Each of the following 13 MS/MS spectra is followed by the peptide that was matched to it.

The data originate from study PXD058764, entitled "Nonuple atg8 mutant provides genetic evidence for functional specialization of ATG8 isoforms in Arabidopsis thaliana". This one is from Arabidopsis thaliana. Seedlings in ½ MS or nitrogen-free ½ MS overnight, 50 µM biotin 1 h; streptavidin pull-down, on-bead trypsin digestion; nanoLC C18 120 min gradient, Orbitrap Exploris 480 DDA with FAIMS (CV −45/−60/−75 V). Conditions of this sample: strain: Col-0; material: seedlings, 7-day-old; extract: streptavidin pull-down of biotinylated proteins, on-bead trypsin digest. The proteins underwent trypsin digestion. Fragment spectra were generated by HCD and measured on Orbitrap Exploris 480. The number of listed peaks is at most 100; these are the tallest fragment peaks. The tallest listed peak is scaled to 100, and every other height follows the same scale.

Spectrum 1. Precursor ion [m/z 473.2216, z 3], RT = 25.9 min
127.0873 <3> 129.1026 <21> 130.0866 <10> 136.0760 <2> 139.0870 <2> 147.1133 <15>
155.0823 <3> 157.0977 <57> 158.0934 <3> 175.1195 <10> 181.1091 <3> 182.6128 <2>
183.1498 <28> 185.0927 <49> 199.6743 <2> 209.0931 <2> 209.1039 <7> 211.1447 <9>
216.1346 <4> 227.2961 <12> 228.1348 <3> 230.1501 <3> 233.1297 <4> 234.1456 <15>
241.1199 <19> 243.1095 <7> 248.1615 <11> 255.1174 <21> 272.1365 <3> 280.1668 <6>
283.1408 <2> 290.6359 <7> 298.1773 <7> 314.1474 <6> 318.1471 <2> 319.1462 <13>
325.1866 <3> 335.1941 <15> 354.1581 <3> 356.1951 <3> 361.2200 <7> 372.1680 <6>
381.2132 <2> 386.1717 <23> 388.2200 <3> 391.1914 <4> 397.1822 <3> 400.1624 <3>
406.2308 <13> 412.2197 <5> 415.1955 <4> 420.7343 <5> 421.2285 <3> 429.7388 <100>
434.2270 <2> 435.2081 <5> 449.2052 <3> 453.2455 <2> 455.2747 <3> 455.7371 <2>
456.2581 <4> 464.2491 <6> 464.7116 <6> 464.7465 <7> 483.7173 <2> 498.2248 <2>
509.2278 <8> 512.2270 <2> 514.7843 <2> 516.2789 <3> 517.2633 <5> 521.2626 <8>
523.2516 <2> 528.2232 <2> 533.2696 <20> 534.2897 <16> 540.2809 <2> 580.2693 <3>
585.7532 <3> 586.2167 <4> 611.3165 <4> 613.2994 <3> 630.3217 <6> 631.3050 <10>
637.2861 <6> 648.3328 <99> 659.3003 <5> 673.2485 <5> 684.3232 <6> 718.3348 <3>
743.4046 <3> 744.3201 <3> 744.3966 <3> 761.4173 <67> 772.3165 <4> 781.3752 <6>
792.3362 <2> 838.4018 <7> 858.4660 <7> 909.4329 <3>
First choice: HAYHAGPYSGETK
ID confidence: firm
Competing matches: -
Fragment ions: y1-H2O 129.1026, y1-NH3 130.0866, imm Y 136.0760, y1 147.1133, a2 181.1091, b2 209.1039, y2-H2O 230.1501, y2 248.1615, b4++ 255.1174, b5++ 290.6359, b6++ 319.1462, b3-H2O 354.1581, b3 372.1680, y7++ 391.1914, y4 434.2270, b8++ 449.2052, b9-H2O++ 483.7173, b4 509.2278, b10-H2O++ 512.2270, y5 521.2626, b5 580.2693, b11++ 585.7532, b6 637.2861, y6 684.3232, y7 781.3752, y8 838.4018, y9 909.4329

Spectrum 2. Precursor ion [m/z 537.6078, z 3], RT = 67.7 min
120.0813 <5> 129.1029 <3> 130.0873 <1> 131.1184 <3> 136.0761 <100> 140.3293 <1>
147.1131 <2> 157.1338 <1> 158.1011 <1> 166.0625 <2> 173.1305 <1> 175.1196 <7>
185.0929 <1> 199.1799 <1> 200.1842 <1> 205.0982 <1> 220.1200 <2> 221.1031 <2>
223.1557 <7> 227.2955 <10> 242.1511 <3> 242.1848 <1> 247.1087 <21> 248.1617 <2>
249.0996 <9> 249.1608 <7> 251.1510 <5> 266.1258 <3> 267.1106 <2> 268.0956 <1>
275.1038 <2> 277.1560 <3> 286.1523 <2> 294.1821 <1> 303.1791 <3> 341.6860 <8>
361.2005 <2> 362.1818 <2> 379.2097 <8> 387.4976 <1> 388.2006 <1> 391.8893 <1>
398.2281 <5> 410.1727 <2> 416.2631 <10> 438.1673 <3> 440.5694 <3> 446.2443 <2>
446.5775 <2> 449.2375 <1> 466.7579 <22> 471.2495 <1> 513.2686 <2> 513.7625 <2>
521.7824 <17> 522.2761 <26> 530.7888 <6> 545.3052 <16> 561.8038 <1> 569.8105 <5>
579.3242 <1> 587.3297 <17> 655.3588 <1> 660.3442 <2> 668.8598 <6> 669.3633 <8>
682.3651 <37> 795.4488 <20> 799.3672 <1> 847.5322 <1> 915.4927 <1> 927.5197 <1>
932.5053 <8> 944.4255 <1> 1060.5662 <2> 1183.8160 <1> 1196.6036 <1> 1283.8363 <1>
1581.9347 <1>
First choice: [Gln->pyro-Glu]-QYYLQHIHELQR
ID confidence: firm
Competing matches: -
Fragment ions: imm Y 136.0761, y1 175.1196, internal HI-CO 223.1557, internal LQ 242.1511, a2 247.1087, internal HE-H2O 249.0996, internal YL-CO 249.1608, internal HI 251.1510, internal QH 266.1258, internal HE 267.1106, b2 275.1038, internal YL 277.1560, y2-NH3 286.1523, y2 303.1791, y5++ 341.6860, internal LQH 379.2097, y9+++ 391.8893, y6++ 398.2281, a3 410.1727, y3 416.2631, b3 438.1673, y10+++ 446.2443, y10+++ 13C 446.5775, y7++ 466.7579, y8-H2O++ 521.7824, y8-NH3++ 522.2761, y8++ 530.7888, y4 545.3052, y9++ 587.3297, y10-NH3++ 660.3442, y10++ 668.8598, y10++ 13C 669.3633, y5 682.3651, y6 795.4488, y7 932.5053, y8 1060.5662

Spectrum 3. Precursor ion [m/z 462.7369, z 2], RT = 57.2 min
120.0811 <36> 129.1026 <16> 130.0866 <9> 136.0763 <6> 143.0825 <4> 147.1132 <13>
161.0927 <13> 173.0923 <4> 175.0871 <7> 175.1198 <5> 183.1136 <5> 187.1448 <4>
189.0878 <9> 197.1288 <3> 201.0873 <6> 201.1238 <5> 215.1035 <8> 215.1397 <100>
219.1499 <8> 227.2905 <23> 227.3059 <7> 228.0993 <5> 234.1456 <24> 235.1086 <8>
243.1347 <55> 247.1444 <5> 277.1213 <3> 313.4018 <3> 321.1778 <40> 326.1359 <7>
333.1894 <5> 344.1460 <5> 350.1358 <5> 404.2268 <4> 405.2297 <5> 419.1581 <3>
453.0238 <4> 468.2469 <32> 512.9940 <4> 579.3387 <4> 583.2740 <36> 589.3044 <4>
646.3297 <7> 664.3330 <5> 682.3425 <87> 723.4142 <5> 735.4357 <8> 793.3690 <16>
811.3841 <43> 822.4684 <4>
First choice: LEVDFSSK
ID confidence: firm
Competing matches: -
Fragment ions: imm F 120.0811, y1-H2O 129.1026, y1-NH3 130.0866, y1 147.1132, internal VD 215.1035, a2 215.1397, y2 234.1456, internal FS 235.1086, b2 243.1347, y3 321.1778, internal EVD-H2O 326.1359, internal EVD 344.1460, internal DFS 350.1358, y4 468.2469, y5 583.2740, y6-H2O 664.3330, y6 682.3425, y7-H2O 793.3690, y7 811.3841

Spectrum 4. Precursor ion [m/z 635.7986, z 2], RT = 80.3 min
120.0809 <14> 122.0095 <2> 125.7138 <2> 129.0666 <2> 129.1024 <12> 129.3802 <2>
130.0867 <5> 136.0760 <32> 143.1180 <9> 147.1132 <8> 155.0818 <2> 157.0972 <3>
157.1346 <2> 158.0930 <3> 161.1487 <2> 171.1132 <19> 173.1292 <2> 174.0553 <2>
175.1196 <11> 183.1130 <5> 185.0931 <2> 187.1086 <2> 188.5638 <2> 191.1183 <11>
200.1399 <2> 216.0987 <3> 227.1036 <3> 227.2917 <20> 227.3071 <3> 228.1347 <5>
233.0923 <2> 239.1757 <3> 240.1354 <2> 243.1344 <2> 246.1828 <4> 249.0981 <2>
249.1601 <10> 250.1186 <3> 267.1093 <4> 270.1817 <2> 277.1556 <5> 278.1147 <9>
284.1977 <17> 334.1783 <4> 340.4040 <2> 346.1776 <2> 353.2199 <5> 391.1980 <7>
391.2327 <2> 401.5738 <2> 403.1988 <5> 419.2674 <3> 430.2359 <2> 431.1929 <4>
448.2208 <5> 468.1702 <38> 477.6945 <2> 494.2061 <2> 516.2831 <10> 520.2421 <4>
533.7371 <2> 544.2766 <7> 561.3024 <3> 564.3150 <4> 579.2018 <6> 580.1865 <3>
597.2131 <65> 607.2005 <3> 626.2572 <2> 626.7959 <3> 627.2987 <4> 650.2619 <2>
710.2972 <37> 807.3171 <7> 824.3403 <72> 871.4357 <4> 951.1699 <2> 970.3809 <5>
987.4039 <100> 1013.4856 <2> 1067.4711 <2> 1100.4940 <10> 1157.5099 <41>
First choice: IGIYNIEGC[Methylthio]SR
ID confidence: firm
Competing matches: -
Fragment ions: imm Y 136.0760, a2 143.1180, y1-NH3 158.0930, b2 171.1132, y1 175.1196, internal NI-CO 200.1399, internal NI 228.1347, internal IE 243.1344, internal IY-CO 249.1601, internal YN-CO 250.1186, internal IY 277.1556, internal YN 278.1147, b3 284.1977, internal GIY 334.1783, internal IYN 391.1980, internal GIYN 448.2208, y4 468.1702, y8++ 494.2061, internal YNIE 520.2421, b5-NH3 544.2766, b5 561.3024, y5-H2O 579.2018, y5-NH3 580.1865, y5 597.2131, parent-H2O++ 626.7959, parent-H2O++ 13C 627.2987, y6 710.2972, y7-NH3 807.3171, y7 824.3403, y8-NH3 970.3809, y8 987.4039, y9 1100.4940, y10 1157.5099

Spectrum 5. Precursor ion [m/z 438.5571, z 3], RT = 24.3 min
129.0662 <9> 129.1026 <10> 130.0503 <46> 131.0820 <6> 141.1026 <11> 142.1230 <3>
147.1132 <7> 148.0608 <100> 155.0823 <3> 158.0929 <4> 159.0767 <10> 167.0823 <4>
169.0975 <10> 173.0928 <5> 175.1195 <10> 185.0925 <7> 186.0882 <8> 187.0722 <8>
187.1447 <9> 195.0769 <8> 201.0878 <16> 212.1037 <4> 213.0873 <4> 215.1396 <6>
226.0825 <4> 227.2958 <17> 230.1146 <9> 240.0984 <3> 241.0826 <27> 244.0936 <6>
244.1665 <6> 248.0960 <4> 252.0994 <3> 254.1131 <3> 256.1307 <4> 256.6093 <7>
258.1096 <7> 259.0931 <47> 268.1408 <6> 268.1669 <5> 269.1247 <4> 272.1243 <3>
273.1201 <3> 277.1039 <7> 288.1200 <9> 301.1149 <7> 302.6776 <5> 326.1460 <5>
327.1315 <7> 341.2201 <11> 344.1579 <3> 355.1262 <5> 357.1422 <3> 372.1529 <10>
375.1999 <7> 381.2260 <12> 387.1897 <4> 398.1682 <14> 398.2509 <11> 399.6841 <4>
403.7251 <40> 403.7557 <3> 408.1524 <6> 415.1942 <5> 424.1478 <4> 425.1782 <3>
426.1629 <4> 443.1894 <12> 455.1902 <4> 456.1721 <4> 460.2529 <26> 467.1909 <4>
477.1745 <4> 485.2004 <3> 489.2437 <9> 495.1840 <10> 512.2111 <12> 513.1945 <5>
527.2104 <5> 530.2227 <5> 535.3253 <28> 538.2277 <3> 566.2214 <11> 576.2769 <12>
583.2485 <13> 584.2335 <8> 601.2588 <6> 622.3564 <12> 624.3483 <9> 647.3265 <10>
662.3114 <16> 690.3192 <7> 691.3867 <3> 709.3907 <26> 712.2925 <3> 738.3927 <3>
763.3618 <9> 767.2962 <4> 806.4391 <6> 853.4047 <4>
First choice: QRLPENSNAER
ID confidence: good
Competing matches: -
Fragment ions: y1-NH3 158.0929, y1 175.1195, b2-NH3 268.1408, y3 375.1999, b3-NH3 381.2260, b3 398.2509, y4 489.2437, y5 576.2769, b5 624.3483, y6 690.3192, b6 738.3927

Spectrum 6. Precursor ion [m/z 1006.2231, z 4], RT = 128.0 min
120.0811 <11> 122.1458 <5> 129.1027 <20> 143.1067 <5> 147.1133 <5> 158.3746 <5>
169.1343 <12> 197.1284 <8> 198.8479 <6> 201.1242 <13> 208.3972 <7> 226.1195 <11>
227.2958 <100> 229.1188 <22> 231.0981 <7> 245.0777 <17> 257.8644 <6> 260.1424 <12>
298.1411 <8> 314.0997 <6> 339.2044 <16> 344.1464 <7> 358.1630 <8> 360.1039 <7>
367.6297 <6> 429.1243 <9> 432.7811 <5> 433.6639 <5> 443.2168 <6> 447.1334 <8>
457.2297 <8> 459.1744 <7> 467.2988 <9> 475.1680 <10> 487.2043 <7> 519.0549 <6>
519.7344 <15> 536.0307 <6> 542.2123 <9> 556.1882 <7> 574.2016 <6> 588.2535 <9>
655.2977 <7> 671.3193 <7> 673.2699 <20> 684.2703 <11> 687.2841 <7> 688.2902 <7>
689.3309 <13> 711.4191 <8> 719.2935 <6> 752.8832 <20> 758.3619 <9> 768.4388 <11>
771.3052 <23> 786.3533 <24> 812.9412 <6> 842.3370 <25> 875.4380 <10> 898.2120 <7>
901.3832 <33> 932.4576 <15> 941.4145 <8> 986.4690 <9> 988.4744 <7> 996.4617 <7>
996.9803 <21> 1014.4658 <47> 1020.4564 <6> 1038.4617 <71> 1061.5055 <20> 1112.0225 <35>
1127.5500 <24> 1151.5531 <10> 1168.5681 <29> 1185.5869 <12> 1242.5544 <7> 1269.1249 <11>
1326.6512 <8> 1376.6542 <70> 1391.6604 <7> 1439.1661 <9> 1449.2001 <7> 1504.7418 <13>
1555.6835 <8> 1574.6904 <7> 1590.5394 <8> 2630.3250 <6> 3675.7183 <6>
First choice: IDLDDDVDLIDEDSLLTEEDLMKPQLPVASGC[Methylthio]ETTK
ID confidence: firm
Competing matches: -
Fragment ions: y1-H2O 129.1027, y1 147.1133, internal PV-CO 169.1343, internal PV 197.1284, a2 201.1242, internal PQ 226.1195, b2 229.1188, internal TE 231.0981, internal DE 245.0777, internal MK 260.1424, internal PQL 339.2044, internal DLD 344.1464, internal IDE 358.1630, internal DED 360.1039, internal DVDL 443.2168, internal DEDS 447.1334, b4 457.2297, internal DLDD 459.1744, internal KPQL 467.2988, internal TEED 475.1680, internal EEDL 487.2043, y10++ 519.7344, y6 684.2703, b6 687.2841, y14++ 752.8832, a7 758.3619, y7 771.3052, b7 786.3533, y8 842.3370, b8 901.3832, y17++ 932.4576, y9 941.4145, a9 986.4690, y18-NH3++ 988.4744, b9-H2O 996.4617, y18++ 996.9803, b9 1014.4658, y10-H2O 1020.4564, y10 1038.4617, y19++ 1061.5055, y20++ 1112.0225, b10 1127.5500, y11 1151.5531, y21++ 1168.5681, y13 1376.6542, y26-H2O++ 1439.1661, y14 1504.7418, b14-H2O 1555.6835

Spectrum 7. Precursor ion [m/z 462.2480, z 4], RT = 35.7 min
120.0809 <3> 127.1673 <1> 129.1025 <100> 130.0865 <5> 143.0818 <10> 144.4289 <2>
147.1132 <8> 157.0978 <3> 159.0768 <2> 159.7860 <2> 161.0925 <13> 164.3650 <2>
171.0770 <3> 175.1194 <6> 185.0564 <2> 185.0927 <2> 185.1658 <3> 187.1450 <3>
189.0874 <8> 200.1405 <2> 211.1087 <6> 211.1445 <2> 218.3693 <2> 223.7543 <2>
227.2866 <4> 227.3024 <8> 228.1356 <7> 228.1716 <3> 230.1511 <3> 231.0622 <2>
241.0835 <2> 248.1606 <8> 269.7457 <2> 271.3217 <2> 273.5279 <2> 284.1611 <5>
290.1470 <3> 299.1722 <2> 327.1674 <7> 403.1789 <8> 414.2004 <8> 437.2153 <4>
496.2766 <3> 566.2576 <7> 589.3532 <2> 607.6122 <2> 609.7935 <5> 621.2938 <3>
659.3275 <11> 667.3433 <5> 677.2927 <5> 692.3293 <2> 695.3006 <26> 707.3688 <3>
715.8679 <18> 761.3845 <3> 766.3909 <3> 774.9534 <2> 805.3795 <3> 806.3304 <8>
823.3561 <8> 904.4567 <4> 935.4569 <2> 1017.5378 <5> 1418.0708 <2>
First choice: INLGEIQVVNVTEFDR
ID confidence: good
Competing matches: -
Fragment ions: imm F 120.0809, y1 175.1194, a2 200.1405, b2-NH3 211.1087, b2 228.1356, y2 290.1470, y3 437.2153, y4 566.2576, y12-H2O++ 715.8679

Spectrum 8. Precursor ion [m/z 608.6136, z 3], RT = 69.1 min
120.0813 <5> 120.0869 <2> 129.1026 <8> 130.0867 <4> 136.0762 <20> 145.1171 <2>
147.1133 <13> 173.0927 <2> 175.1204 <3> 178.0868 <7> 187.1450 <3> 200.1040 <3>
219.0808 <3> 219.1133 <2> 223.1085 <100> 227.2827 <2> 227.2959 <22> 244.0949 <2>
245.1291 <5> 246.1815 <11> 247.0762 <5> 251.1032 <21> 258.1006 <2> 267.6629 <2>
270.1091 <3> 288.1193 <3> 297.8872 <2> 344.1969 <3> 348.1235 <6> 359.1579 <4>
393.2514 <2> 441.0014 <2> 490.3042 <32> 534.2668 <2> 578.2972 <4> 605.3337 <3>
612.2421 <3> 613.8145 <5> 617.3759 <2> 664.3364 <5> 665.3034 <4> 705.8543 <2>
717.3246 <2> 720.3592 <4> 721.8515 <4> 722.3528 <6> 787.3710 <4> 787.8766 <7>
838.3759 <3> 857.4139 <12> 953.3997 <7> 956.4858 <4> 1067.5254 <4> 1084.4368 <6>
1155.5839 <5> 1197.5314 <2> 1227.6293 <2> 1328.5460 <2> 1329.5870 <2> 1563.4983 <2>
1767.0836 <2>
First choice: SYMDTAAQVHDDPFVK
ID confidence: firm
Competing matches: -
Fragment ions: imm F 120.0813, y1-H2O 129.1026, y1-NH3 130.0867, imm Y 136.0762, y1 147.1133, internal TA 173.0927, internal AQ 200.1040, internal MD-CO 219.0808, a2 223.1085, internal PF 245.1291, y2 246.1815, internal MD 247.0762, b2 251.1032, internal DTA-H2O 270.1091, internal DTA 288.1193, internal PFV 344.1969, internal MDT 348.1235, internal DTAA 359.1579, y3 393.2514, y4 490.3042, y9-NH3++ 534.2668, y10++ 578.2972, y5 605.3337, y11++ 613.8145, y12++ 664.3364, y6 720.3592, y13++ 721.8515, y13++ 13C 722.3528, y14++ 787.3710, y14++ 13C 787.8766, y7 857.4139, y8 956.4858, y9-NH3 1067.5254, y10 1155.5839

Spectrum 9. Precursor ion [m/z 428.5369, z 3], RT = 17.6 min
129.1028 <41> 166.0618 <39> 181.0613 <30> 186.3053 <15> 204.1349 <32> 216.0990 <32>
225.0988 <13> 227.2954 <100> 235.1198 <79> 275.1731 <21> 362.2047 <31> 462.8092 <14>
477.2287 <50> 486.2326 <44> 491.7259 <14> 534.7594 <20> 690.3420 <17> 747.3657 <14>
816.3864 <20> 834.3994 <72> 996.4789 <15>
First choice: SQPHSGGGVDSAGK
ID confidence: firm
Competing matches: -
Fragment ions: y1-H2O 129.1028, y2 204.1349, b2 216.0990, internal HS 225.0988, internal PH 235.1198, y3 275.1731, y4 362.2047, y5 477.2287, y11++ 486.2326, y12++ 534.7594, y8 690.3420, y9 747.3657, y10-H2O 816.3864, y10 834.3994

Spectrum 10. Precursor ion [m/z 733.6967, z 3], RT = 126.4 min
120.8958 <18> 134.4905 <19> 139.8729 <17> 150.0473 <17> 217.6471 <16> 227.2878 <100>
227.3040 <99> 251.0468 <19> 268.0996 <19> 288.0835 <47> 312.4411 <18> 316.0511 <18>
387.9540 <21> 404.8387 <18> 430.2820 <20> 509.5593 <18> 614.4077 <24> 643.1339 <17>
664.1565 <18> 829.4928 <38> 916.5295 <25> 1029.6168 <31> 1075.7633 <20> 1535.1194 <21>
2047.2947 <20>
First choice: DGDVEDDDPLVLSSQALAALR
ID confidence: good
Competing matches: -
Fragment ions: b3 288.0835, y4 430.2820, y6 614.4077, y8 829.4928, y9 916.5295, y10 1029.6168

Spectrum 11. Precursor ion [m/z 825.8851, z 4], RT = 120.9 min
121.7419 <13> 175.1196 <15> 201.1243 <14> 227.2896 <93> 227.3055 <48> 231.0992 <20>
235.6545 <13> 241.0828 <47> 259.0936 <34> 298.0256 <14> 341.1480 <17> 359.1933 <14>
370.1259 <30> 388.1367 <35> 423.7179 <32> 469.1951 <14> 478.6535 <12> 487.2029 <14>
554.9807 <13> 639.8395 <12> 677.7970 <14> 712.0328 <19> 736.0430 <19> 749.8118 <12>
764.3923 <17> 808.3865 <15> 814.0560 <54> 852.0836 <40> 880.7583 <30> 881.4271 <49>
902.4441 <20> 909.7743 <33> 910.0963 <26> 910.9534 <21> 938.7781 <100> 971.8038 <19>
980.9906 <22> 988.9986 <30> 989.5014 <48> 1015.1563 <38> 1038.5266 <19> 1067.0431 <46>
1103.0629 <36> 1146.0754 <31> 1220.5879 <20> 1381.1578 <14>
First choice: EEEVSSSLC[Methylthio]SAGVGVISC[Methylthio]IIQRDEGRTPMR
ID confidence: good
Competing matches: -
Fragment ions: y1 175.1196, internal SL 201.1243, a2 231.0992, b2-H2O 241.0828, b2 259.0936, y6++ 359.1933, b3-H2O 370.1259, b3 388.1367, y7++ 423.7179, b4-H2O 469.1951, b4 487.2029, y21+++ 764.3923, y22+++ 814.0560, y24+++ 880.7583, y15-NH3++ 902.4441, y25+++ 909.7743, y15++ 910.9534, y26+++ 938.7781, y27+++ 971.8038, y17++ 988.9986, y17++ 13C 989.5014, y18++ 1038.5266, y19++ 1067.0431, y21++ 1146.0754, y22++ 1220.5879

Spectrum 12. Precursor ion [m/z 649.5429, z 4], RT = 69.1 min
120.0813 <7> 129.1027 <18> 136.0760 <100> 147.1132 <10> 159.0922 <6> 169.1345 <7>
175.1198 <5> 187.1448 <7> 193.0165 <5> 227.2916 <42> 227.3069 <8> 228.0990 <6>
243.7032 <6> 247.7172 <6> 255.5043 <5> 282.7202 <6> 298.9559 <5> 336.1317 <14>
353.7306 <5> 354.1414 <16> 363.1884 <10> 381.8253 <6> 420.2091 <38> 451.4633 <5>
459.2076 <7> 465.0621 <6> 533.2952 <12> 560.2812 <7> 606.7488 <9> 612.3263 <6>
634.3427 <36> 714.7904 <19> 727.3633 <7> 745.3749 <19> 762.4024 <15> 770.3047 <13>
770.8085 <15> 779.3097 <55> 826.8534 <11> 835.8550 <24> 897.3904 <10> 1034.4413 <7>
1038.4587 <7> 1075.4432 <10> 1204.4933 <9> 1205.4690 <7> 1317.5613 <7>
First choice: ESHPVC[Methylthio]YNVHSEELYQTIGSEK
ID confidence: firm
Competing matches: -
Fragment ions: y1-H2O 129.1027, imm Y 136.0760, y1 147.1132, b3-H2O 336.1317, b3 354.1414, y3 363.1884, y4 420.2091, internal SEEL 459.2076, y5 533.2952, b10++ 606.7488, y6 634.3427, b12++ 714.7904, y7-NH3 745.3749, y7 762.4024, b13-H2O++ 770.3047, b13-H2O++ 13C 770.8085, b13++ 779.3097, b14-H2O++ 826.8534, b14++ 835.8550, b9 1075.4432

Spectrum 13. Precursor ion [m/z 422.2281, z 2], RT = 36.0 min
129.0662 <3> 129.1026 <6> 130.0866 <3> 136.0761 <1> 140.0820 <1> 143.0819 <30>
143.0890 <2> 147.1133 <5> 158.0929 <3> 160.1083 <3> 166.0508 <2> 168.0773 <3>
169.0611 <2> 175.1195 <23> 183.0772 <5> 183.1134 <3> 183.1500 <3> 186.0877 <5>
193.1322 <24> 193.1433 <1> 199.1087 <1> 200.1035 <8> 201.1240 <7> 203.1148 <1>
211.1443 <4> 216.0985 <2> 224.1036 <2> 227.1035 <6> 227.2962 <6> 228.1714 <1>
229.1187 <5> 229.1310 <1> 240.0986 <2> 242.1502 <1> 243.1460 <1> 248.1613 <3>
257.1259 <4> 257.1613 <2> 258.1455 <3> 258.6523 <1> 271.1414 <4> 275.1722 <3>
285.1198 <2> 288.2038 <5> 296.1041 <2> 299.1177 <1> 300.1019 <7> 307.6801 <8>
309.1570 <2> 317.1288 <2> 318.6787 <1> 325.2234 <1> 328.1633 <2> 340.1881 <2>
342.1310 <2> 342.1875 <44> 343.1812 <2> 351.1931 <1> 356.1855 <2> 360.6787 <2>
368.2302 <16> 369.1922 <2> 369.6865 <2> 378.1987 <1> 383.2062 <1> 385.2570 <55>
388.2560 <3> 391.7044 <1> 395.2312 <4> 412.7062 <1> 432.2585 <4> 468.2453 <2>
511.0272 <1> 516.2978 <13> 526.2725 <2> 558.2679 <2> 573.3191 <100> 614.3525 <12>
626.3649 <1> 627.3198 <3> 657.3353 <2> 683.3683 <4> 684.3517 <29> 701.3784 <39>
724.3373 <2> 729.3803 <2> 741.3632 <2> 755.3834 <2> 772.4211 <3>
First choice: AAQGMPLR
ID confidence: firm
Competing matches: -
Fragment ions: b2 143.0819, y1-NH3 158.0929, y1 175.1195, internal PL-CO 183.1500, internal QG 186.0877, internal AQ 200.1035, internal PL 211.1443, a3 243.1460, internal AQG 257.1259, y4++ 258.6523, b3 271.1414, y2 288.2038, internal QGM 317.1288, b4 328.1633, internal MPL 342.1875, y6++ 351.1931, y3-NH3 368.2302, y7-NH3++ 378.1987, y3 385.2570, y4 516.2978, y5 573.3191, y6-NH3 684.3517, y6 701.3784, y7-NH3 755.3834, y7 772.4211